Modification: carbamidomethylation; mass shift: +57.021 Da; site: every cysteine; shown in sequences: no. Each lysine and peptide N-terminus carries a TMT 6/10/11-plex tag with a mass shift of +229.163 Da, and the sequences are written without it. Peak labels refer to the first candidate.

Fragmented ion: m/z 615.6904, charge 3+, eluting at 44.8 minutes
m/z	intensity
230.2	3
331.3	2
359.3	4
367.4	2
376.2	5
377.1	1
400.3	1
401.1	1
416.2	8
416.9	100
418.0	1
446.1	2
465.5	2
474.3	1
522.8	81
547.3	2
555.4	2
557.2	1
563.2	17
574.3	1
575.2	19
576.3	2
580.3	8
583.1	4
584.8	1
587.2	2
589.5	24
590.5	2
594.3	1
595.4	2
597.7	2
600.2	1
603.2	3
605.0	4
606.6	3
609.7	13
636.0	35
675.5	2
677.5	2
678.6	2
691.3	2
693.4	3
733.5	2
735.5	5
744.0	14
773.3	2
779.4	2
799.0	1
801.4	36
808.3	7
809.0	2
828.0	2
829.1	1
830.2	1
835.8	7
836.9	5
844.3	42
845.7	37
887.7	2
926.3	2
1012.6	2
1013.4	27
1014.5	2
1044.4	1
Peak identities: 376.2 is y1; 733.5 is y2; 367.4 is y2++; 416.9 is y3++; 522.8 is y5++; 636.0 is y7++; 744.0 is y9++; 575.2 is b3; 801.4 is b5; 1013.4 is b7; 609.7 is parent-H2O+++; 377.1 is y1 isotope; 576.3 is b3 isotope; 1014.5 is b7 isotope
Candidate: ESEPEPDVKK - 0.99
PTMs: only the fixed ones
Formula: C73[13C]12H140N15[15N]3O26
Calculated mass: 1844.0500 Da
Matched intensity: 59%
Bond coverage: 6 of 9
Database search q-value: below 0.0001
Measured neutral mass: 1844.049 Da

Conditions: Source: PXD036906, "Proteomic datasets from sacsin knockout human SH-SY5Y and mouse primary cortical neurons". The specimen is from Mus musculus. The sample was digested using trypsin. The experiment used CID for fragmentation. Low-resolution MS/MS; allow 0.5 m/z on fragment masses.